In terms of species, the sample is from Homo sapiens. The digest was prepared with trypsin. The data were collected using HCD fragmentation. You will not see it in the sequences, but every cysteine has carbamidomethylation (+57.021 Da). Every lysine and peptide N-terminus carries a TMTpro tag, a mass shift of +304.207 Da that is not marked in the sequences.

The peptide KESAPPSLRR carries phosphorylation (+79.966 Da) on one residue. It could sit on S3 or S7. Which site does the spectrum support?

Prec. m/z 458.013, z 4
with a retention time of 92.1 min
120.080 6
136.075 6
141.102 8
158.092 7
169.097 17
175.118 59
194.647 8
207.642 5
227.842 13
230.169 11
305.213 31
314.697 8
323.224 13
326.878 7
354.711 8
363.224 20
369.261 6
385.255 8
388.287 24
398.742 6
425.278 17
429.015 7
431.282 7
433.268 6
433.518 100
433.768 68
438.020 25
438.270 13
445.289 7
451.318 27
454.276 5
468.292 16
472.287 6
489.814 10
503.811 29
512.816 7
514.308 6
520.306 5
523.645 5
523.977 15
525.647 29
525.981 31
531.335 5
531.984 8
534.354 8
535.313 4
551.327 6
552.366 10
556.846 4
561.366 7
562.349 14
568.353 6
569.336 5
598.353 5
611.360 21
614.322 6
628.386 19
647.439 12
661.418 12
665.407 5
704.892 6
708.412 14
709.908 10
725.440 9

The modification is assigned to S3: KES[Phospho]APPSLRR. The fragment evidence, y6++ at 363.224, y5 at 628.386 and y6 at 725.440, agrees with S3 but not with S7.

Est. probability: 99%
Peak assignments: 158.092 [y1-NH3] | 175.118 [y1] | 305.213 [whole tag] | 314.697 [y5++] | 354.711 [y6-NH3++] | 363.224 [y6++] | 369.261 [b1++] | 398.742 [y7++] | 433.518 [precursor-H3PO4++++] | 433.768 [precursor-H3PO4++++ 13C] | 454.276 [int PSLR] | 468.292 [b3-H3PO4++] | 503.811 [b4-H3PO4++] | 514.308 [y4-NH3] | 531.335 [y4] | 551.327 [int PPSLR] | 611.360 [y5-NH3] | 628.386 [y5] | 708.412 [y6-NH3] | 725.440 [y6]